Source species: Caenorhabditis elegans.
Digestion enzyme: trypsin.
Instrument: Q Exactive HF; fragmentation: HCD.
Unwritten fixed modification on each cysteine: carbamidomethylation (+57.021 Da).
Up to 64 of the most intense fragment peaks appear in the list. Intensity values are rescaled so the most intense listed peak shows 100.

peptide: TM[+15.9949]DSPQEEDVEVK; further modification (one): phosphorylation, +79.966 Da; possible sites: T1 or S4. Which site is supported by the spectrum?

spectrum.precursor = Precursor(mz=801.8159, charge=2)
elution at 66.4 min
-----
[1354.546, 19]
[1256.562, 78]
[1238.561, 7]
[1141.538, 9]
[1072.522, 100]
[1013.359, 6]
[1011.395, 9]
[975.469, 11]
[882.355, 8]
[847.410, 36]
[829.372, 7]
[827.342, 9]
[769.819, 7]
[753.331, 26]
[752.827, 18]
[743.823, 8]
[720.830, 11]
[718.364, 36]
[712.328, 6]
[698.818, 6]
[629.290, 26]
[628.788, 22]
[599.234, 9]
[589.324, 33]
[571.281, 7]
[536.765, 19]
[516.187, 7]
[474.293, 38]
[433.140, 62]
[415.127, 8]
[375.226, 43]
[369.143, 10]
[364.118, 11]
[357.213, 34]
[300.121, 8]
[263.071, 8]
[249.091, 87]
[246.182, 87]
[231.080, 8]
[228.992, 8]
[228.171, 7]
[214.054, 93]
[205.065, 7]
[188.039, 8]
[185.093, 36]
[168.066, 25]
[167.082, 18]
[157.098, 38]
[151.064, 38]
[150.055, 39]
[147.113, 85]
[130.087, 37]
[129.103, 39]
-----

S4 accounts for b2 at 249.091, b3 at 364.118 and y11 at 1354.546, which T1 cannot do. The residue carrying it is S4: TM[+15.9949]DS[+79.9663]PQEEDVEVK.

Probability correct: 99%
Ion assignments:
y9	1072.522
y2	246.182
b2	249.091
y1	147.113
y11-H3PO4	1256.562
b4-H3PO4	433.140
y3	375.226
y1-H2O	129.103
y4	474.293
y1-NH3	130.087
y7	847.410
y6	718.364
b2-CH4SO	185.093
y3-H2O	357.213
y5	589.324
p-H3PO4++ M+1	753.331
y11-H3PO4++ M+1	629.290
y11-H3PO4++	628.788
y9++	536.765
y11	1354.546
p-H3PO4++	752.827
b3	364.118
y8	975.469
int. PQEED	599.234
y10-H3PO4	1141.538
b3-CH4SO	300.121
int. M[+15.9949]D	263.071
b2-H2O	231.080
y2-H2O	228.171
p-CH4SO++	769.819
y10-H3PO4++	571.281